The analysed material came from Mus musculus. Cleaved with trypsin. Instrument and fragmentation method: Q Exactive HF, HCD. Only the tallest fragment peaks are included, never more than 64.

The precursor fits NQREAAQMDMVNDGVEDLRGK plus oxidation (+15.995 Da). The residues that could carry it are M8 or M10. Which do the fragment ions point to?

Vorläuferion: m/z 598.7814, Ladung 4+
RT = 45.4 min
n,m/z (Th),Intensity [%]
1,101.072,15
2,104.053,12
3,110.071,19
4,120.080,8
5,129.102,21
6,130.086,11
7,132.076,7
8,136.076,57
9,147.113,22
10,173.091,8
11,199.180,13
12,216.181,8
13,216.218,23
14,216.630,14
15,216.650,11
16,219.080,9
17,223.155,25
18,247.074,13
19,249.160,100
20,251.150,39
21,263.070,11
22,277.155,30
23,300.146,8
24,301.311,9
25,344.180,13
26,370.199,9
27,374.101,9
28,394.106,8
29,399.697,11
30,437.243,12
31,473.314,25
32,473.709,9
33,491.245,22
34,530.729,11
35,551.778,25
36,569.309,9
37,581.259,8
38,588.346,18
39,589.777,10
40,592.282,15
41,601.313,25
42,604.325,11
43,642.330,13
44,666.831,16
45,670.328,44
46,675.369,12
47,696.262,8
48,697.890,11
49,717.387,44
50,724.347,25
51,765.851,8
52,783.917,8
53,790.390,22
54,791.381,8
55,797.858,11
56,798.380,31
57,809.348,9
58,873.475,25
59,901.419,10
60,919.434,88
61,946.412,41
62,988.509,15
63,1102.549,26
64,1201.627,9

The answer is M8, corresponding to NQREAAQM[+15.9949]DMVNDGVEDLRGK. It is M8, and not M10, that fits b9 2+ at 530.729, y12 2+ at 666.831 and y13 2+ at 724.347.

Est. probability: 0.99
Ion assignments: 147.11 = y1 | 473.31 = y4 | 588.35 = y5 | 717.39 = y6 | 873.48 = y8 | 437.24 = y8 2+ | 988.51 = y9 | 1102.55 = y10 | 551.78 = y10 2+ | 1201.63 = y11 | 601.31 = y11 2+ | 666.83 = y12 2+ | 724.35 = y13 2+ | 797.86 = y14 2+ | 300.15 = b5 2+ | 670.33 = b6 | 798.38 = b7 | 399.70 = b7 2+ | 530.73 = b9 2+ | 129.10 = y1-H2O | 130.09 = y1-NH3 | 642.33 = a6 | 101.07 = imm. Q | 104.05 = imm. M
Another precursor seems to contribute: YIEDAIGESAK (2+, m/z 598.30): 277.16 = b2 | 491.25 = y5 | 675.37 = y7 | 790.39 = y8 | 919.43 = y9